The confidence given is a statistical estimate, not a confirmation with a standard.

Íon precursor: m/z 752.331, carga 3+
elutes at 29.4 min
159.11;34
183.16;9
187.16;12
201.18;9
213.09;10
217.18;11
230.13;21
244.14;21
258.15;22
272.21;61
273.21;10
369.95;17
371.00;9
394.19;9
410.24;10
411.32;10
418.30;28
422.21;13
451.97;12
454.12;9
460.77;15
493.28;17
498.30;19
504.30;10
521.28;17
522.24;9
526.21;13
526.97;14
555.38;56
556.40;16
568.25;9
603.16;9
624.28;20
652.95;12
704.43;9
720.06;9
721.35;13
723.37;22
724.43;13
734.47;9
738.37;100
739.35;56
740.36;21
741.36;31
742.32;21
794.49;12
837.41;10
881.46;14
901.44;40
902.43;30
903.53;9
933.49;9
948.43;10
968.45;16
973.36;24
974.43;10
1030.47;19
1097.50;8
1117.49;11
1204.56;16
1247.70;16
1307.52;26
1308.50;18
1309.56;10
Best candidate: AVNHVCNPLCSSEGCWGPEPR
P(correct): 99%
Modified residues: none; Chemical formula: C94H143N29O30S3; Monoisotopic mass: 2253.9718 Da; Matched intensity: 60%; Backbone bonds with an ion: 15 of 20; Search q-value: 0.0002; Species: Mus musculus; Order not shown by the fragments: A1-H4, G14-C15, P20-R21
Interpreted peaks: 159.11 is immonium W | 201.18 is y3^2+ | 272.21 is y2 | 369.95 is b7^2+ | 418.30 is b8^2+ | 422.21 is b4 | 493.28 is a5 | 498.30 is y4 | 504.30 is b5-17 | 521.28 is b5 | 526.21 is b10^2+ | 555.38 is y5 | 556.40 is y5 isotope | 624.28 is b6 | 721.35 is b7-17 | 723.37 is y6-18 | 724.43 is y6-18 isotope | 738.37 is b7 | 739.35 is b7 isotope | 741.36 is y6 | 901.44 is y8 | 948.43 is b9 | 1030.47 is y9 | 1117.49 is y10 | 1204.56 is y11 | 1307.52 is y12 | 1308.50 is y12 isotope

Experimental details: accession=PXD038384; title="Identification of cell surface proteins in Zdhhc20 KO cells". Sample: Mus musculus. Experimental condition: material: pancreatic cancer cells; genotype: wild type (parental); extract: cell surface biotinylation enrichment. Protease used: trypsin. Instrument: Orbitrap Fusion Lumos (fragmentation by HCD). MS2 resolution: low (0.5 m/z tolerance).